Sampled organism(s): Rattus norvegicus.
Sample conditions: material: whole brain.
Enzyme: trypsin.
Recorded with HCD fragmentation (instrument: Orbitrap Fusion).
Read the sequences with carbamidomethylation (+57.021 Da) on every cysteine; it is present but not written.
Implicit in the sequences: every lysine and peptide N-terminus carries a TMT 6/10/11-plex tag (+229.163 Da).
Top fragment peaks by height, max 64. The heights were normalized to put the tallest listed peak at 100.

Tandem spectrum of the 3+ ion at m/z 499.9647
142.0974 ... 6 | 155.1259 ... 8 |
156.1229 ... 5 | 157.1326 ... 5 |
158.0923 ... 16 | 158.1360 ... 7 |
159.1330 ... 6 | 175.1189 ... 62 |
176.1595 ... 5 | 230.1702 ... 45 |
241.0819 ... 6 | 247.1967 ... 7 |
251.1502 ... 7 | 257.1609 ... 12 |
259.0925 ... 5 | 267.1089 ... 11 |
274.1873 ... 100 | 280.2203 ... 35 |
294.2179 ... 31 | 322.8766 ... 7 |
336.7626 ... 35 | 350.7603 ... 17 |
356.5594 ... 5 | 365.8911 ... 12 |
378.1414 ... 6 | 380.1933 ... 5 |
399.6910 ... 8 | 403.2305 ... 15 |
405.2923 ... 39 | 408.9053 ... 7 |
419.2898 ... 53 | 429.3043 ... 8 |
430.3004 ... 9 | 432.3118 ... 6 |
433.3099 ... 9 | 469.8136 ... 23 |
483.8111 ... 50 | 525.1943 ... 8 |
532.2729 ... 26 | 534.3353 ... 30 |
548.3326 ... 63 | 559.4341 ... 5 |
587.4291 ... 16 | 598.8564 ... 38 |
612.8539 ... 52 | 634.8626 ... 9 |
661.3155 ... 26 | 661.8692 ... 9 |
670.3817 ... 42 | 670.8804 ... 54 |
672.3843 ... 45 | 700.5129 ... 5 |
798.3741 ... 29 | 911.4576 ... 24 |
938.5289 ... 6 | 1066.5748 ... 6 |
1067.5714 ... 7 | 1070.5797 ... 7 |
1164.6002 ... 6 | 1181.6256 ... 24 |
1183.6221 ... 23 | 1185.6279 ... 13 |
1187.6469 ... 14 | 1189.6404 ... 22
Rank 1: KIHEEEVR - 0.99
Mods: only the fixed ones | Theoretical neutral mass: 1496.8717 Da | Precursor mass error: +0.4 ppm | Backbone bonds with an ion: 7 of 7 | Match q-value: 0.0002 | Protein match: Glial fibrillary acidic protein (Gfap, P47819) | Precursor neutral mass: 1496.872 Da | Order not shown by the fragments: none
Peak identities: 158.0923 y1-NH3 | 175.1189 y1 | 230.1702 whole tag | 241.0819 int EE-H2O | 251.1502 int IH | 257.1609 y2-NH3 | 259.0925 int EE | 267.1089 int HE | 274.1873 y2 | 294.2179 b1²⁺ | 350.7603 b2²⁺ | 380.1933 int IHE | 399.6910 y6²⁺ | 403.2305 y3 | 419.2898 b3²⁺ | 483.8111 b4²⁺ | 525.1943 int HEEE | 532.2729 y4 | 548.3326 b5²⁺ | 559.4341 a1 | 587.4291 b1 | 612.8539 b6²⁺ | 661.3155 y5 | 700.5129 b2 | 798.3741 y6 | 911.4576 y7